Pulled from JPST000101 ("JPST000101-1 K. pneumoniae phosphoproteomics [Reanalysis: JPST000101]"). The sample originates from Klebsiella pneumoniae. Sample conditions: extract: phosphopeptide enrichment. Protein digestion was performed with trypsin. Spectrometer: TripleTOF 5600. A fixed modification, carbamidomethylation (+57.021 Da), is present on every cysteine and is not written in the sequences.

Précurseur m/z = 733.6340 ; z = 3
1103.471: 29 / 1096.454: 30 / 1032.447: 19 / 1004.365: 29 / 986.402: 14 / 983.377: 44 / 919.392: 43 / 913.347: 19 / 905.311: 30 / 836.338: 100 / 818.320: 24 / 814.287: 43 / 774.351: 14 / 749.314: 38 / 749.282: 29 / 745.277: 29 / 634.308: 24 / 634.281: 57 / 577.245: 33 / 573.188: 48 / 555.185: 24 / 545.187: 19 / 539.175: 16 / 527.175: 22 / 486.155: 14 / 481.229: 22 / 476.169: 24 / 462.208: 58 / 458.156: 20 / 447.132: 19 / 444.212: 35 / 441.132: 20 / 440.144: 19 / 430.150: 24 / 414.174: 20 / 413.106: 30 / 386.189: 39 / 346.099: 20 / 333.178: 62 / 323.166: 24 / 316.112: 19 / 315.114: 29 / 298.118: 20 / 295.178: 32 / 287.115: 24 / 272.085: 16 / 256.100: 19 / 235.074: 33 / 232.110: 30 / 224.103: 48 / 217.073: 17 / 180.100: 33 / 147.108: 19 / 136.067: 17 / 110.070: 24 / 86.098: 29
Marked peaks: 836.338 [y(8)], 333.178 [y(3)], 634.281 [y(6)], 573.188 [b(6)-H2O], 983.377 [y(9)], 444.212 [y(4)-H2O], 577.245 [y(5)], 905.311 [b(9)], 1096.454 [y(10)], 315.114 [int PGC], 1004.365 [b(10)], 86.098 [imm L/I], 745.277 [b(8)], 749.282 [y(7)], 476.169 [b(5)], 818.320 [y(8)-H2O], 458.156 [b(5)-H2O]
Leading candidate: SGTDDDPGCVVIM[Oxidation]SN[Deamidated]GDEGEK
Estimated confidence: 0.99
Mods: oxidation on M13 and deamidation on N15 | Mass error: +7.9 ppm | Explained intensity: 40% | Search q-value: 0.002